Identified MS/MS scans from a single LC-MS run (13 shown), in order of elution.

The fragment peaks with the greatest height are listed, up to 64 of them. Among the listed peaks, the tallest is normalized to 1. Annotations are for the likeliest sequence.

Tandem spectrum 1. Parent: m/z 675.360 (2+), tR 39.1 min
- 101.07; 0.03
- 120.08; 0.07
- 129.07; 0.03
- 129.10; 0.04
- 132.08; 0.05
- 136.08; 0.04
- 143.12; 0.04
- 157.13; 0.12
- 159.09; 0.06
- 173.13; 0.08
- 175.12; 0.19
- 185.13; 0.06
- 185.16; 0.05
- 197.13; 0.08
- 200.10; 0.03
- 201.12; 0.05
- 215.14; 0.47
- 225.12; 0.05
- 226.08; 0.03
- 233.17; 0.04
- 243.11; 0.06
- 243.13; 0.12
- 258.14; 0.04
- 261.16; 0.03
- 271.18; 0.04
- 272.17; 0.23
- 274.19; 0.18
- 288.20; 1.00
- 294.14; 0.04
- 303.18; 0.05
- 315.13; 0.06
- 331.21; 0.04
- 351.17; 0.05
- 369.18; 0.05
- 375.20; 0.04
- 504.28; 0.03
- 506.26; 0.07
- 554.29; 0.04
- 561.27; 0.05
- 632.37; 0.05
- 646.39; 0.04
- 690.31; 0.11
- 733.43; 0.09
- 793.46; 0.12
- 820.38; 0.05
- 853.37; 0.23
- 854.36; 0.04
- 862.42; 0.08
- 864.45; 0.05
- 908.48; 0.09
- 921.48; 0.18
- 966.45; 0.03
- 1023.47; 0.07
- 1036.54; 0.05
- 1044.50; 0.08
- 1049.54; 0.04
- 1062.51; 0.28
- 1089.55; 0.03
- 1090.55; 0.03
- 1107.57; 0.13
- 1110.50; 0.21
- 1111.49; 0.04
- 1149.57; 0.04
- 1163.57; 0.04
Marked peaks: {"y1 +R": 175.12, "y2 +V": 274.19, "y3 +G": 331.21, "y6 +TSL": 632.37, "y7 +T": 733.43, "y8 +M": 864.45, "y9 +G": 921.48, "y10 +Q": 1049.54, "y11 +N": 1163.57, "b2 +AI": 185.13, "a2": 157.13, "a3": 271.18, "imm(Q)": 101.07}
Peptide candidates:
#1 AINQGMTTSLGVR at M+2 | very high, 98%
Neutral mass: 1348.705 Da (M+2 peak); Order not fixed by the main ion series: A1-I2, T8-L10

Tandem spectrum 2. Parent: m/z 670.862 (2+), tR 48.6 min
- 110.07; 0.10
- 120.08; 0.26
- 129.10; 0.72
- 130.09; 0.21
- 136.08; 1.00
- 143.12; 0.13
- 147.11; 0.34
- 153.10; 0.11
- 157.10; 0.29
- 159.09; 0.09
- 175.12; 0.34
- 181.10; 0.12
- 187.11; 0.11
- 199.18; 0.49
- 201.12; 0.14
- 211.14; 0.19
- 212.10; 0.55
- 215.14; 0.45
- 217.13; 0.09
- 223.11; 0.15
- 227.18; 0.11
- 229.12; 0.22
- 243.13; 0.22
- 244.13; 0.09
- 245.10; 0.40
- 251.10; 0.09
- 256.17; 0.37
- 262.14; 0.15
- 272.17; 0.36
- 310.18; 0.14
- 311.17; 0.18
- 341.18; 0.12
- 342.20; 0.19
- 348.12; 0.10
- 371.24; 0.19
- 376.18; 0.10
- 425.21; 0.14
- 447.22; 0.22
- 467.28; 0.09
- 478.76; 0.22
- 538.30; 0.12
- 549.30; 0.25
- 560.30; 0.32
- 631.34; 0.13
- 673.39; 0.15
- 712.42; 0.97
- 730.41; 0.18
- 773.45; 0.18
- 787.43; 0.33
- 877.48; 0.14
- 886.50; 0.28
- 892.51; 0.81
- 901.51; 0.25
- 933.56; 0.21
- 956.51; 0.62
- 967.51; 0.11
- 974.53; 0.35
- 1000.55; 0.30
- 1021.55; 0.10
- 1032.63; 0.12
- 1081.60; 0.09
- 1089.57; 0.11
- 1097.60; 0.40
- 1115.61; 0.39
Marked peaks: {"y1 +K": 147.11, "y2 +D": 262.14, "y3 +N": 376.18, "y4 +A": 447.22, "y5 +L": 560.30, "y6 +I": 673.39, "y7 +N": 787.43, "y8 +V": 886.50, "y10 +PN": 1097.60, "y10^2": 549.30, "b2 +IE": 243.13, "y1-18": 129.10, "y1-17": 130.09, "y2-18": 244.13, "a2": 215.14, "PNV internal": 311.17, "PNVN internal": 425.21, "PNVNI internal": 538.30}
Peptide candidates:
#1 IEPNVNILANDK at M+1 | high, 90%
Neutral mass: 1339.709 Da (M+1 peak); Order not fixed by the main ion series: I1-E2, P3-N4

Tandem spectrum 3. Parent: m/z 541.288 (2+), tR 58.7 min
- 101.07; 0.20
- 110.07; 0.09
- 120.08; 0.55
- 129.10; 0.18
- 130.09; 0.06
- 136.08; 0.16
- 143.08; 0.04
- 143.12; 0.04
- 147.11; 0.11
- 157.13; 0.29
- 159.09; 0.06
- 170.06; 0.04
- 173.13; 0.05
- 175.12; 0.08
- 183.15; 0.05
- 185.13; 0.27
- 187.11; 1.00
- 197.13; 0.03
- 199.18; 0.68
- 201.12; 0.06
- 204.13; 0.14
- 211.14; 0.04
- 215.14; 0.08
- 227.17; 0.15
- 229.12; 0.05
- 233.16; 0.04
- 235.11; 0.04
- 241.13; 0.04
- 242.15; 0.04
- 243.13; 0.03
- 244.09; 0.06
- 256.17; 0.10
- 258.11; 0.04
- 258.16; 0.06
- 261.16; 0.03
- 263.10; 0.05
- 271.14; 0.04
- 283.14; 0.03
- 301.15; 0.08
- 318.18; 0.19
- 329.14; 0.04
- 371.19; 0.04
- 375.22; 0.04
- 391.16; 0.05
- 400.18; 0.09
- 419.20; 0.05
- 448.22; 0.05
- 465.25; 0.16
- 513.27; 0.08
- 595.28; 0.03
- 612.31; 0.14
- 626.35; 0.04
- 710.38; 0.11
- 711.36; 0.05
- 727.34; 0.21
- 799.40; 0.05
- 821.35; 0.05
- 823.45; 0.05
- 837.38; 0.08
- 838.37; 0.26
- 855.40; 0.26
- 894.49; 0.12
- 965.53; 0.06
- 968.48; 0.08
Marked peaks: {"y1 +K": 147.11, "y2 +N": 261.16, "b2 +SV": 187.11, "b4 +GG": 301.15, "b5 +F": 448.22, "y1-18": 129.10, "y1-17": 130.09, "b4-18": 283.14, "imm(F)": 120.08}
Peptide candidates:
#1 SVGGFIASTNK at M+1 | very high, 98%
Neutral mass: 1080.561 Da (M+1 peak); Order not fixed by the main ion series: S1-V2, I6-T9

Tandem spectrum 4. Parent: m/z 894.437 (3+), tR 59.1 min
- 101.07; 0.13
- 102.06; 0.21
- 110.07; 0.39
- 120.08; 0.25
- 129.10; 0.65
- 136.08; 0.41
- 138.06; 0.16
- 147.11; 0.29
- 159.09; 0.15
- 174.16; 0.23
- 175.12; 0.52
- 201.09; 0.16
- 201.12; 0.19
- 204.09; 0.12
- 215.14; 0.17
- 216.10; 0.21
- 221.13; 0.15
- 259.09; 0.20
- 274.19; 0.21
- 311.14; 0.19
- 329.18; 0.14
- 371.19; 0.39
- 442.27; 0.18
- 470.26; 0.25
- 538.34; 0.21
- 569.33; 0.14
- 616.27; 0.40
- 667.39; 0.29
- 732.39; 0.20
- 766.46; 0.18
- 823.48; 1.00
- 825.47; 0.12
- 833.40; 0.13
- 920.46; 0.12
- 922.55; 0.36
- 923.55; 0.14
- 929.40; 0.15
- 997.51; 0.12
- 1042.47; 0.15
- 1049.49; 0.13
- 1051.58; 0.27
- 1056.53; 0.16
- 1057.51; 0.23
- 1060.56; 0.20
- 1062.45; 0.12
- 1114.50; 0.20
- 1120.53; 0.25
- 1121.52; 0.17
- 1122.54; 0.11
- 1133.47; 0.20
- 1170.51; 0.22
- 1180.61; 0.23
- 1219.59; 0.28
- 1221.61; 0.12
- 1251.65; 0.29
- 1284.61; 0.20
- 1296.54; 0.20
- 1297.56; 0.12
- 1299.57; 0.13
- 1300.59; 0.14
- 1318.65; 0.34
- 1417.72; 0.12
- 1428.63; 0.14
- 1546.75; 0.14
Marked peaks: {"y1 +R": 175.12, "y4 +HLL": 538.34, "y5 +E": 667.39, "y6 +V": 766.46, "y7 +G": 823.48, "y8 +V": 922.55, "y9 +E": 1051.58, "y11 +AE": 1251.65, "b5": 616.27, "b8 +PSE": 929.40, "b9 +I": 1042.47, "b12 +GAE": 1299.57, "b13 +E": 1428.63, "a2": 221.13, "EIGA internal": 371.19, "imm(E)": 102.06, "imm(H)": 110.07, "imm(F)": 120.08}
Peptide candidates:
#1 TFEHTPSEIGAEEAEEVGVEHLLR at M+2 | very high, 99%
Neutral mass: 2680.289 Da (M+2 peak); Order not fixed by the main ion series: T1-T5, P6-E8, G10-E12, A14-E15, H21-L23

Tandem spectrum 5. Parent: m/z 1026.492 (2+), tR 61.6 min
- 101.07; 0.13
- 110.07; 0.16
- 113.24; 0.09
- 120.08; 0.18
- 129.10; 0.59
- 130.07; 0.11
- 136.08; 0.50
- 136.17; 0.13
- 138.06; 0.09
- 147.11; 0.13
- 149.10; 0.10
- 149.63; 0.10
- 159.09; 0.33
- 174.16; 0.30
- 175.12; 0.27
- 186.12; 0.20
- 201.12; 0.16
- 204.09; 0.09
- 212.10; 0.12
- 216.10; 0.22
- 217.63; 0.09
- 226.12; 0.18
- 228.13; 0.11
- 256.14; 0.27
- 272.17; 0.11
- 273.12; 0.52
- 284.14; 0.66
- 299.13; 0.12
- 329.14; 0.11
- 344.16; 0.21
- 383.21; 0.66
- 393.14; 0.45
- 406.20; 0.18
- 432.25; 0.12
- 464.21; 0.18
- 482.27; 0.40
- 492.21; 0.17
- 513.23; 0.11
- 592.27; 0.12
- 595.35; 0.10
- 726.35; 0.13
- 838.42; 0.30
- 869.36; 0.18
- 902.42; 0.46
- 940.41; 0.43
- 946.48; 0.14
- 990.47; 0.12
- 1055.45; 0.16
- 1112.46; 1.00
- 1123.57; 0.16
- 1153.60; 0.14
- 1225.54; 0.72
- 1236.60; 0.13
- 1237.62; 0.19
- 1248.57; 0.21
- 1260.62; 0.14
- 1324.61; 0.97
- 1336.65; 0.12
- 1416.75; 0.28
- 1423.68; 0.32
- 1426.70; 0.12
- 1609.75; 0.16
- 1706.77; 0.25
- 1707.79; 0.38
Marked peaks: {"y1 +R": 175.12, "y4 +GSS": 406.20, "y6 +GE": 592.27, "y9 +ANY": 940.41, "y11 +GD": 1112.46, "y12 +I": 1225.54, "y13 +V": 1324.61, "y14 +V": 1423.68, "y15 +W": 1609.75, "b2 +SQ": 216.10, "b3 +G": 273.12, "b4 +A": 344.16, "b7 +PWV": 726.35, "GAP internal": 226.12, "PWV internal": 383.21, "PWVV internal": 482.27, "imm(Q)": 101.07, "imm(Y)": 136.08, "imm(W)": 159.09}
Peptide candidates:
#1 SQGAPWVVIGDANYGEGSSR at M+2 | very high, 99%
Neutral mass: 2050.969 Da (M+2 peak); Order not fixed by the main ion series: S1-Q2, G10-D11, A12-Y14, G15-E16, G17-S19

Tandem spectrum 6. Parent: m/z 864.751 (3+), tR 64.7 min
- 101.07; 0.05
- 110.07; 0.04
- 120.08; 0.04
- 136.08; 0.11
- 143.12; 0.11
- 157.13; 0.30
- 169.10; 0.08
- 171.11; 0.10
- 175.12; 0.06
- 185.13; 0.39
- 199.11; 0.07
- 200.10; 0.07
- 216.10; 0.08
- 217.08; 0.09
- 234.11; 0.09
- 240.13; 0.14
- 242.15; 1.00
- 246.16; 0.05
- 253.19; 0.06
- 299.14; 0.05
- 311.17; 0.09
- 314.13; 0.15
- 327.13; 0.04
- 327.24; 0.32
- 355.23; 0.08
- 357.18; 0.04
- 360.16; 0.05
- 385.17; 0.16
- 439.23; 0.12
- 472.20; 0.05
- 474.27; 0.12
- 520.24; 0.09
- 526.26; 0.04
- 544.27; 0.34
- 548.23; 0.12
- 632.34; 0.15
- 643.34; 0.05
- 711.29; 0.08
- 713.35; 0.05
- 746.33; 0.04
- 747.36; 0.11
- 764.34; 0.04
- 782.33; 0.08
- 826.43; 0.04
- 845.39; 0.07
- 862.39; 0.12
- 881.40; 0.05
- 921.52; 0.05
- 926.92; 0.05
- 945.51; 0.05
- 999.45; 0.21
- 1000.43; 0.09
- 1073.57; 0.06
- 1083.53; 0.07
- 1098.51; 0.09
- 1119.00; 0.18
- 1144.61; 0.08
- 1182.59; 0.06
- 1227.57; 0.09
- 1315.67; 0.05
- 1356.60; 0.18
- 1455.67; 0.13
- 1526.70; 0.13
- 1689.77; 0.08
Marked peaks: {"y1 +R": 175.12, "y4 +PTT": 474.27, "y6 +GT": 632.34, "y7 +D": 747.36, "y8 +D": 862.39, "y9 +H": 999.45, "y10 +V": 1098.51, "y11 +E": 1227.57, "y12 +E": 1356.60, "y13 +V": 1455.67, "y14 +A": 1526.70, "y15 +Y": 1689.77, "y15^2": 845.39, "y16^2 +Y": 926.92, "y20^2": 1119.00, "b2 +AL": 185.13, "b3 +G": 242.15, "b4 +L": 355.23, "a2": 157.13, "a4": 327.24, "LG-28 internal": 143.12, "LG internal": 171.11, "PT internal": 199.11, "TD internal": 217.08, "YY-28 internal": 299.14, "PTD internal": 314.13, "YY internal": 327.13, "GTPT internal": 357.18, "PTDA internal": 385.17, "PTDAY internal": 548.23, "PTDAYY internal": 711.29, "imm(H)": 110.07, "imm(Y)": 136.08}
Peptide candidates:
#1 ALGLPTDAYYAVEEVHDDGTPTTR at M+1 | very high, 99%
Neutral mass: 2591.231 Da (M+1 peak); Order not fixed by the main ion series: A1-L2, P5-A8, G19-T20, P21-T23

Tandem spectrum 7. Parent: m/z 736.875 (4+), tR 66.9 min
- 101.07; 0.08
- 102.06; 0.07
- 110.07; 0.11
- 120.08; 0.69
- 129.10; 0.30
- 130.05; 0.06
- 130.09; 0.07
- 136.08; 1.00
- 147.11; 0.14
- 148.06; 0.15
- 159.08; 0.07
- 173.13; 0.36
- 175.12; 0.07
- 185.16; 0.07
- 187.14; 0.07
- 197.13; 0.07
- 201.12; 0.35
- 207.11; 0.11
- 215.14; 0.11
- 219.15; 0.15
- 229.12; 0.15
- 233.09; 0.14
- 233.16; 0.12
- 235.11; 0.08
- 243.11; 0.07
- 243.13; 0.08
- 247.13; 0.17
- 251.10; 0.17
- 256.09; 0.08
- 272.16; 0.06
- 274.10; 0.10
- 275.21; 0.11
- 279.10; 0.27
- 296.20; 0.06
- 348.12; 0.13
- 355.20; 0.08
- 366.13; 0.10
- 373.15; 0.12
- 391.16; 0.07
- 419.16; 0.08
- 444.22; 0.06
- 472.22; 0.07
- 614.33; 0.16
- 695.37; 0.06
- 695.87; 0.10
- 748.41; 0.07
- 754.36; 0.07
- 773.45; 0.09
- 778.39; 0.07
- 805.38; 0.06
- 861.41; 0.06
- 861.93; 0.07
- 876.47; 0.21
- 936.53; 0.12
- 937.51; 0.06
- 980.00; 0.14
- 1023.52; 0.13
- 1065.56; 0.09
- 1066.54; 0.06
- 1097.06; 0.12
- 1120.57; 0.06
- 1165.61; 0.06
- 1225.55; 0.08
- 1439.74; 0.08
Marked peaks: {"y1 +K": 147.11, "y2 +K": 275.21, "y7": 773.45, "y9 +EY": 1065.56, "y17^2": 980.00, "y18^2 +S": 1023.52, "y19^2 +F": 1097.06, "b2 +YD": 279.10, "b3 +S": 366.13, "y1-18": 129.10, "y1-17": 130.09, "b3-18": 348.12, "b4-18": 419.16, "a2": 251.10, "SA internal": 159.08, "TV-28 internal": 173.13, "LT-28 internal": 187.14, "LT-18 internal": 197.13, "TV internal": 201.12, "FS-28 internal": 207.11, "LT internal": 215.14, "VE internal": 229.12, "FS internal": 235.11, "DSA-18 internal": 256.09, "SAL internal": 272.16, "DSA internal": 274.10, "imm(Q)": 101.07, "imm(E)": 102.06, "imm(H)": 110.07, "imm(F)": 120.08, "imm(Y)": 136.08}
Peptide candidates:
#1 YDSALTVFSPDGHLFQVEYAQEAVKK at M+2 | high, 90%
Neutral mass: 2943.471 Da (M+2 peak); Order not fixed by the main ion series: Y1-D2, A4-V7, P10-V17, E18-Y19, A20-V24

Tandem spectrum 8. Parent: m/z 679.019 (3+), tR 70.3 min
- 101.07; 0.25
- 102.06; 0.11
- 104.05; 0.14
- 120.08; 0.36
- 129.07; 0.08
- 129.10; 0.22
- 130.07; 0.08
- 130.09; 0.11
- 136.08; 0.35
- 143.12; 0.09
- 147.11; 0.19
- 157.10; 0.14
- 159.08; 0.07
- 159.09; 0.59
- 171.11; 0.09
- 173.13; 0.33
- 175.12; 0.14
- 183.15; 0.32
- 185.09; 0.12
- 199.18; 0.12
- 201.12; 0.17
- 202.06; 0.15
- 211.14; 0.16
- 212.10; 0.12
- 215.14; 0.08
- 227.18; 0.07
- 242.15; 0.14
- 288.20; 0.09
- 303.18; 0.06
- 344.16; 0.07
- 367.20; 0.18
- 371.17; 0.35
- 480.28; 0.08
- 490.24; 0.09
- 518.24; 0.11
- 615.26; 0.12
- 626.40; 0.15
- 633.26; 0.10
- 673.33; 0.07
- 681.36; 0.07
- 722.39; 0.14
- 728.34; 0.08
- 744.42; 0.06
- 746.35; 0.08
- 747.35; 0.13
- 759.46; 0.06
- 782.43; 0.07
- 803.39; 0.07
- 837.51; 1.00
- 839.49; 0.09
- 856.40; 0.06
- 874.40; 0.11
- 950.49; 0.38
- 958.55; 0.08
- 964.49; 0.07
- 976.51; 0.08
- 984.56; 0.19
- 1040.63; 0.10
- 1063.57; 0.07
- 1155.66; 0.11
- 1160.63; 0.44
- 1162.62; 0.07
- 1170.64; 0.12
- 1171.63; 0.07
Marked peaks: {"y1 +K": 147.11, "y3 +GY": 367.20, "y4 +I": 480.28, "y6 +NQ": 722.39, "y8 +LD": 950.49, "y9 +L": 1063.57, "y10 +P": 1160.63, "b2 +AG": 129.07, "b5 +GSA": 344.16, "b8 +ASM": 633.26, "b9 +L": 746.35, "b10 +Q": 874.40, "y1-18": 129.10, "y1-17": 130.09, "b8-18": 615.26, "b9-18": 728.34, "b10-18": 856.40, "a2": 101.07, "PLLDNQ internal": 681.36, "imm(M)": 104.05, "imm(Y)": 136.08, "b9 iso1": 747.35}
Peptide candidates:
#1 AGGSAASMLQPLLDNQIGYK at M+1 | very high, 99%
Neutral mass: 2034.035 Da (M+1 peak); Order not fixed by the main ion series: A1-G2, G3-A5, A6-M8, L13-D14, N15-Q16, G18-Y19

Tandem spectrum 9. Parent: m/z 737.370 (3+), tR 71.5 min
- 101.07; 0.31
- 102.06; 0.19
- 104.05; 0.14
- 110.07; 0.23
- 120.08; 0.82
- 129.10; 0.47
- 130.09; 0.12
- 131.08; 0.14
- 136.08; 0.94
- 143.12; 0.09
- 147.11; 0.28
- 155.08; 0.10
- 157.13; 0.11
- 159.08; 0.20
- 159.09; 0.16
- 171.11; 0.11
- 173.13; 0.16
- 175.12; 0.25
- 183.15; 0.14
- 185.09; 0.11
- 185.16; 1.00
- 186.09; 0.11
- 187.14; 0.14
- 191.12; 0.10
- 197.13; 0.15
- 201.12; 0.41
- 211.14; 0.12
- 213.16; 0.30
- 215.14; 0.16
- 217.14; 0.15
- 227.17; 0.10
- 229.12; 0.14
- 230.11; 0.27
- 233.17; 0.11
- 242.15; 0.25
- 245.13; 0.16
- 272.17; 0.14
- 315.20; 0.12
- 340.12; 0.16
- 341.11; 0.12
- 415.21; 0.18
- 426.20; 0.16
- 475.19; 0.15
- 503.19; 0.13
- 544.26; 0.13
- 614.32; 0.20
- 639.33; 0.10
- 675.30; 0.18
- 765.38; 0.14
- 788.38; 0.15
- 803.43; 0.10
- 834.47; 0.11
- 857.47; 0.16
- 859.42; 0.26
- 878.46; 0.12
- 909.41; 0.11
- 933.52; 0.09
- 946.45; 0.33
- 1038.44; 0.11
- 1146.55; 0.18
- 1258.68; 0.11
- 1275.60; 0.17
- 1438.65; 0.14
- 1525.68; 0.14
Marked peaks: {"y1 +K": 147.11, "y3 +HM": 415.21, "y4 +E": 544.26, "y5 +M": 675.30, "y6 +I": 788.38, "y7 +A": 859.42, "y8 +S": 946.45, "y10 +SL": 1146.55, "y11 +E": 1275.60, "b2 +VI": 213.16, "y1-18": 129.10, "y1-17": 130.09, "a2": 185.16, "imm(Q)": 101.07, "imm(E)": 102.06, "imm(M)": 104.05, "imm(H)": 110.07, "imm(Y)": 136.08}
Peptide candidates:
#1 VIQGDGISYESLSAIMEHMK at M+2 | very high, 98%
Neutral mass: 2209.088 Da (M+2 peak); Order not fixed by the main ion series: V1-I2, Q3-Y9, S11-L12, H18-M19

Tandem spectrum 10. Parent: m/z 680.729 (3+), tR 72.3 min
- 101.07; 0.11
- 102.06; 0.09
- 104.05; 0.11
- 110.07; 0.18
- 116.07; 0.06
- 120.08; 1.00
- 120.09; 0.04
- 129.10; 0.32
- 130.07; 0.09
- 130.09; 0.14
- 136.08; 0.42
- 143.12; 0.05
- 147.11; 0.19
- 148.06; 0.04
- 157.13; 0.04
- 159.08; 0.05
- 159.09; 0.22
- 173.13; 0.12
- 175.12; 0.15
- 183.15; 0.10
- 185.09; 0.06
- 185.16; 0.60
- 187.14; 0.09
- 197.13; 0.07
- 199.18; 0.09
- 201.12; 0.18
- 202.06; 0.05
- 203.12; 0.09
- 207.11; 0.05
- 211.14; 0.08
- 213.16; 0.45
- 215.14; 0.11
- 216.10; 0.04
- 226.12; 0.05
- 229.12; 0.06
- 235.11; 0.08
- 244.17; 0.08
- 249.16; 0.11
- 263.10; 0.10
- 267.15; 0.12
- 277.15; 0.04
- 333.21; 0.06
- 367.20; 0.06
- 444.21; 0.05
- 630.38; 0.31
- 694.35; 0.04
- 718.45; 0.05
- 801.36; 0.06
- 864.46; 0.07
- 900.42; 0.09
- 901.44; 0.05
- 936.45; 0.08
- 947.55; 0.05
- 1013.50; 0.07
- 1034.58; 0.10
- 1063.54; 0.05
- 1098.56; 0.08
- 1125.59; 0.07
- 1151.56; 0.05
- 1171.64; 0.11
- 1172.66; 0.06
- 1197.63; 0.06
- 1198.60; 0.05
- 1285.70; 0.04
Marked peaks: {"y1 +K": 147.11, "y3 +SV": 333.21, "y6 +PSL": 630.38, "y9 +FAV": 947.55, "y10 +S": 1034.58, "y11 +H": 1171.64, "y17^2": 864.46, "b2 +VL": 213.16, "y1-18": 129.10, "y1-17": 130.09, "y4-17^2": 215.14, "a2": 185.16, "VT-28 internal": 173.13, "PS internal": 185.09, "VP internal": 197.13, "VT internal": 201.12, "SF-28 internal": 207.11, "SF internal": 235.11, "imm(H)": 110.07, "imm(F)": 120.08}
Peptide candidates:
#1 VLVTGADVLHSFAVPSLSVK at M+1 | high, 90%
Neutral mass: 2039.165 Da (M+1 peak); Order not fixed by the main ion series: V1-L2, T4-L9, F12-V14, P15-L17, S18-V19

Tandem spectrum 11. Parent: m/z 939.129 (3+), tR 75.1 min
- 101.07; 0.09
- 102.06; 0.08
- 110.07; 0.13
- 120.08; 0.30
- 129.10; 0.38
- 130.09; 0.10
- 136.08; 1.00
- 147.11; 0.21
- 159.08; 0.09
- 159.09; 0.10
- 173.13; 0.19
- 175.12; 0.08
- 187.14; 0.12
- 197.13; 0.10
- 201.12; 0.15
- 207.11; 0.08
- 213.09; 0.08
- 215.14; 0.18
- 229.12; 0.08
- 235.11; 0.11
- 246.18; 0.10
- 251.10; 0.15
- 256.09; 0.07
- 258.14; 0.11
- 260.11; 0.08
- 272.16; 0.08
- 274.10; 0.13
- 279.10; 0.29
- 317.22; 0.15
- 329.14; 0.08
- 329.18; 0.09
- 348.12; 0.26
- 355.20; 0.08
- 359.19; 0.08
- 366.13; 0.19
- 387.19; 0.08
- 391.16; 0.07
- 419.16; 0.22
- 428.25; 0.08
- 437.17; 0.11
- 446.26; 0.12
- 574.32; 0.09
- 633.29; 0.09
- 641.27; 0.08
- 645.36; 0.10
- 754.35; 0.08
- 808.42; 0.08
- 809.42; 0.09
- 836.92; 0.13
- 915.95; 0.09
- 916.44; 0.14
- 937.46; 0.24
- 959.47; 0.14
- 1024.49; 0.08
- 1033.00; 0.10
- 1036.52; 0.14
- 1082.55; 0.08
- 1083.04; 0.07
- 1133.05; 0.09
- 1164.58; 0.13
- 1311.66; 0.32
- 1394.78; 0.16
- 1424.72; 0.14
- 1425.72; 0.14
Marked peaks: {"y1 +K": 147.11, "y2 +V": 246.18, "y3 +A": 317.22, "y4 +E": 446.26, "y5 +Q": 574.32, "y6 +A": 645.36, "y7 +Y": 808.42, "y8 +E": 937.46, "y9 +V": 1036.52, "y10 +Q": 1164.58, "y11 +F": 1311.66, "y12 +L": 1424.72, "y16^2": 915.95, "y17^2 +S": 959.47, "y18^2 +F": 1033.00, "y19^2 +V": 1082.55, "y20^2 +T": 1133.05, "b2 +YD": 279.10, "b3 +S": 366.13, "b4 +A": 437.17, "y1-18": 129.10, "y1-17": 130.09, "y4-18": 428.25, "y18-17^2": 1024.49, "b3-18": 348.12, "b4-18": 419.16, "b6-18": 633.29, "a2": 251.10, "SA internal": 159.08, "TV-28 internal": 173.13, "LT-28 internal": 187.14, "LT-18 internal": 197.13, "TV internal": 201.12, "FS-28 internal": 207.11, "PD internal": 213.09, "LT internal": 215.14, "VE internal": 229.12, "FS internal": 235.11, "DSA-18 internal": 256.09, "SAL internal": 272.16, "DSA internal": 274.10, "AQE internal": 329.14, "DSAL internal": 387.19, "imm(Q)": 101.07, "imm(E)": 102.06, "imm(H)": 110.07, "imm(F)": 120.08, "imm(Y)": 136.08, "y7 iso1": 809.42, "y12 iso1": 1425.72}
Peptide candidates:
#1 YDSALTVFSPDGHLFQVEYAQEAVK at M+1 | very high, 99%
Neutral mass: 2814.365 Da (M+1 peak); Order not fixed by the main ion series: Y1-D2, P10-H13

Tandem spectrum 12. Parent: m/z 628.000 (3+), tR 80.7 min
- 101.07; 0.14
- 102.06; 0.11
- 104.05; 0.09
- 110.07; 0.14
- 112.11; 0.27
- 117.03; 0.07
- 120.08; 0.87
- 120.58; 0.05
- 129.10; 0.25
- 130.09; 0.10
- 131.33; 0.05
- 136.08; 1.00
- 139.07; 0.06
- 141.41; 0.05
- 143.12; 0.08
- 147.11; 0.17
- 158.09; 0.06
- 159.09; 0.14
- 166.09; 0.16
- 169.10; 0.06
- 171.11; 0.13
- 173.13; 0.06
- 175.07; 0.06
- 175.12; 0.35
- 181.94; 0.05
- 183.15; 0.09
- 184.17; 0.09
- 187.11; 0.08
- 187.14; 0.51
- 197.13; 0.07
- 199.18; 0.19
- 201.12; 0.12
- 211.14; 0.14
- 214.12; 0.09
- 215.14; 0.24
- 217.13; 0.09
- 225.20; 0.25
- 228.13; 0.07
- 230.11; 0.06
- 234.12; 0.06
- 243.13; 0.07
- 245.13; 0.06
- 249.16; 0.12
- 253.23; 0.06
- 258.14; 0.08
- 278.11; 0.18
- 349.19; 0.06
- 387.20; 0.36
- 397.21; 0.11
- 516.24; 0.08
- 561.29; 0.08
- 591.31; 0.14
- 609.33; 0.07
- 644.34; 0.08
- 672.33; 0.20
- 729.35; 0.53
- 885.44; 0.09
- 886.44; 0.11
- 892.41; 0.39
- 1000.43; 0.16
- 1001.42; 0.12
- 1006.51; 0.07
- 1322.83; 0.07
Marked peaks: {"y1 +R": 175.12, "y3 +PD": 387.20, "y4 +E": 516.24, "y6 +GV": 672.33, "y7 +G": 729.35, "y8 +Y": 892.41, "b2 +TI": 215.14, "b5 +YNV": 591.31, "y1-17": 158.09, "b2-18": 197.13, "a2": 187.14, "GGV internal": 214.12, "YGG internal": 278.11, "imm(E)": 102.06, "imm(Y)": 136.08}
Peptide candidates:
#1 TIYNVIATIYGGVEPDR at M+1 | very high, 99%
Neutral mass: 1880.978 Da (M+1 peak); Order not fixed by the main ion series: T1-I2, Y3-V5, I6-I9, G12-V13, P15-D16

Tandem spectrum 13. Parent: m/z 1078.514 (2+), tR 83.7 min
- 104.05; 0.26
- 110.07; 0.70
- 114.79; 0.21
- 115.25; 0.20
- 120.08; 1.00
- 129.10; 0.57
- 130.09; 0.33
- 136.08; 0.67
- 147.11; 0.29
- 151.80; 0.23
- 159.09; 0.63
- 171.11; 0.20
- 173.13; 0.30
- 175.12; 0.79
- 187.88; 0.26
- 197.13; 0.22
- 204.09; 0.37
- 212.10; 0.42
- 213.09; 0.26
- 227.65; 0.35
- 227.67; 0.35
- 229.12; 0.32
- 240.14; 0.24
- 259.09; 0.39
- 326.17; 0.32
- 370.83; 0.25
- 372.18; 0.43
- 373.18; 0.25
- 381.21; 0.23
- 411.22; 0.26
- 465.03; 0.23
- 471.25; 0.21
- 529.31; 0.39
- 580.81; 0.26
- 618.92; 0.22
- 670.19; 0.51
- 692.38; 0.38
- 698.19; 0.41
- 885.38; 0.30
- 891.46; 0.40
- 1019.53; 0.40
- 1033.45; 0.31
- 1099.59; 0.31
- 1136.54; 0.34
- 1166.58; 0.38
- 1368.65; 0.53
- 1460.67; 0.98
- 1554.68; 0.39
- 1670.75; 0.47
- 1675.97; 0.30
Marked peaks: {"y1 +R": 175.12, "y5": 529.31, "y6 +Y": 692.38, "y8 +AQ": 891.46, "y9 +Q": 1019.53, "y10 +F": 1166.58, "y12 +SD": 1368.65, "b2 +EE": 259.09, "b3 +L": 372.18, "ELLD internal": 471.25, "imm(F)": 120.08, "imm(Y)": 136.08, "imm(W)": 159.09}
Peptide candidates:
#1 EELLDWSDFQAQYGPSLR at M+2 | very high, 99%
Neutral mass: 2155.013 Da (M+2 peak); Order not fixed by the main ion series: L4-W6, S7-D8, A11-Q12, G14-L17

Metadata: Source species: Halichondria panicea. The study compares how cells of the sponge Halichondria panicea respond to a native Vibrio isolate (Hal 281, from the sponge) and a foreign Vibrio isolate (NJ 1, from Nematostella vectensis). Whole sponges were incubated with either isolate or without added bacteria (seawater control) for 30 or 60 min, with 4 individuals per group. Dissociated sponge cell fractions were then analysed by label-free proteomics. The sample: material: dissociated sponge cells. The digestion used trypsin. Peptides were fragmented with HCD and the spectra were recorded on Q Exactive Plus.